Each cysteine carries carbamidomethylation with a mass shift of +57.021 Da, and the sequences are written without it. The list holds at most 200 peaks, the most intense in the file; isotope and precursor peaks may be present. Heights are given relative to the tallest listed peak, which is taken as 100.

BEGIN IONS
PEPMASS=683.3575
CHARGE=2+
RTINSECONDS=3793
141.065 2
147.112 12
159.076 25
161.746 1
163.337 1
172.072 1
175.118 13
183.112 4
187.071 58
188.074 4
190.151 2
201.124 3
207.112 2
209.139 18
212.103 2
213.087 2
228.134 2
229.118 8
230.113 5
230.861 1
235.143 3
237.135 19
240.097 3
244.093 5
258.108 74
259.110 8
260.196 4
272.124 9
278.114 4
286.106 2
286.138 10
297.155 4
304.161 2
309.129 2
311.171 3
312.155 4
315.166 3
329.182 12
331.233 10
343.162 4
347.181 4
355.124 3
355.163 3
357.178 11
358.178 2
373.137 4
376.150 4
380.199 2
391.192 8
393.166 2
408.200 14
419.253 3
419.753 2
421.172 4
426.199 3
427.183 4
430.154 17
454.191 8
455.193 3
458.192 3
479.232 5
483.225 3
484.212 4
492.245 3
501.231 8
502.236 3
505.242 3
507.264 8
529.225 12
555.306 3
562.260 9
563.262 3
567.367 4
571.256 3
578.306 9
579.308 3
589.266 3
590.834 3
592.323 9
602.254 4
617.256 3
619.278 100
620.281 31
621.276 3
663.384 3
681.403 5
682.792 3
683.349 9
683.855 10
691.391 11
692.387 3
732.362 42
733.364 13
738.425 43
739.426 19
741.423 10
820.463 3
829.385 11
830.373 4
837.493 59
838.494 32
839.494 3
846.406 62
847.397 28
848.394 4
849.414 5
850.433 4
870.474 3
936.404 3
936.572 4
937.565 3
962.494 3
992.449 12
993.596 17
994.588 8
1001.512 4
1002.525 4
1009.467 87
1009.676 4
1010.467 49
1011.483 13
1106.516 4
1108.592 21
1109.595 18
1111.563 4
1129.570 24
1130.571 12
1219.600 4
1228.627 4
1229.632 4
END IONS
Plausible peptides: {"DAADGVVGNHVAIK": "99%"}
Chemical formula: C58H96N18O20 | Theoretical neutral mass: 1364.7048 Da | Error: -3.2 ppm | Explained intensity: 38% | Bonds covered: 12 of 13 | From protein: Uncharacterized protein (B9G79_12915, A0A1Z3NA96) | Position in protein: 384-397 | Species: Bdellovibrio bacteriovorus | Stretches of unproven order: D1-A2
Assigned peaks: 258.108 [b3], 837.493 [y8], 187.071 [b2], 738.425 [y7], 838.494 [y8 isotope], 159.076 [a2], 1108.592 [y11], 739.426 [y7 isotope], 1109.595 [y11 isotope], 993.596 [y10], 430.154 [b5], 408.200 [internal-VGNH], 529.225 [b6], 147.112 [y1], 331.233 [y3], 272.124 [internal-DGV], 259.110 [b3 isotope], 501.231 [a6], 244.093 [internal-ADG], 681.403 [y6], 230.113 [a3], 1106.516 [b12], 343.162 [internal-ADGV], 567.367 [y5], 936.572 [y9], 1219.600 [b13], 260.196 [y2], 373.137 [b4], 188.074 [b2 isotope], 355.124 [b4-H2O], 839.494 [y8 2nd isotope], 419.253 [y8^2], 502.236 [a6 isotope], 936.404 [b10], 820.463 [y8-NH3], 240.097 [b3-H2O], 309.129 [internal-GNH], 419.753 [y8^2 isotope]
Likely co-fragmented peptide: AGEVYNLGGNSER, charge 2, m/z 683.32; its peaks: 175.118 [y1], 304.161 [y2], 357.178 [b4], 391.192 [y3], 562.260 [y5], 619.278 [y6], 732.362 [y7], 846.406 [y8], 1009.467 [y9]

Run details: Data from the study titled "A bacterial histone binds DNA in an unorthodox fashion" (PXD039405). The sample: organism: Bdellovibrio bacteriovorus; material: cells; extract: whole cell extract; method: Q Exactive, HCD, 120 min gradient. The protease here was trypsin. Frag. method: HCD.